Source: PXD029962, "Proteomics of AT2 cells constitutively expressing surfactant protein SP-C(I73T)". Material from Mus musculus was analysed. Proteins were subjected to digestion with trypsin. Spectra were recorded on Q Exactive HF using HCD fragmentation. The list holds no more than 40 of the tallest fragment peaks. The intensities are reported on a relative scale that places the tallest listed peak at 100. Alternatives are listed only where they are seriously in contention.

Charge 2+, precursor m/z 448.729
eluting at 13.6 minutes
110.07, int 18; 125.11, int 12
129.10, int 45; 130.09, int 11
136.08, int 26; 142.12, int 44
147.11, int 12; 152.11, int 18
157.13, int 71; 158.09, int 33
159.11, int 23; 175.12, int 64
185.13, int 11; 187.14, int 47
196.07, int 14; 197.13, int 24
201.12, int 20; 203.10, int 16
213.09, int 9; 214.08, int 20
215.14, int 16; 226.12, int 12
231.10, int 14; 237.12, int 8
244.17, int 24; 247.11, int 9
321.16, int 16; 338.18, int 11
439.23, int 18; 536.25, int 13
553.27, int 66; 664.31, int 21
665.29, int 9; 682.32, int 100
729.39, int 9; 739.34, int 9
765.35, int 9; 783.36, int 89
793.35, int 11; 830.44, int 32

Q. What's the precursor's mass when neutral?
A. M = (m/z − 1.00728) × 2 = 895.443 Da.

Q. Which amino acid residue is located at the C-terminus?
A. Arginine, R.

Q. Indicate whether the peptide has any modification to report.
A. No modification to report.

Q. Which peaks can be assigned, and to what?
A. 175.12 y1, 338.18 y2, 439.23 y3, 553.27 y4, 682.32 y5, 783.36 y6, 215.14 b2, 158.09 y1-NH3, 321.16 y2-NH3, 536.25 y4-NH3, 664.31 y5-H2O, 665.29 y5-NH3, 765.35 y6-H2O, 197.13 b2-H2O, 187.14 a2, 203.10 internal-TE-CO, 213.09 internal-TE-H2O, 231.10 internal-TE, 136.08 Y immonium

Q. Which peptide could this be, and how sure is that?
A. LTENTYR (prob. 0.99)

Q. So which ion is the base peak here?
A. At m/z 682.32 the ion is y5, which denotes the last 5 residues (ENTYR), charge 1+.

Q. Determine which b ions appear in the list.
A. b2.

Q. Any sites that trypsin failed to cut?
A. Count: 0.

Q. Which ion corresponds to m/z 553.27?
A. Peak at m/z 553.27, assigned y4: the last 4 residues (NTYR), charge 1+.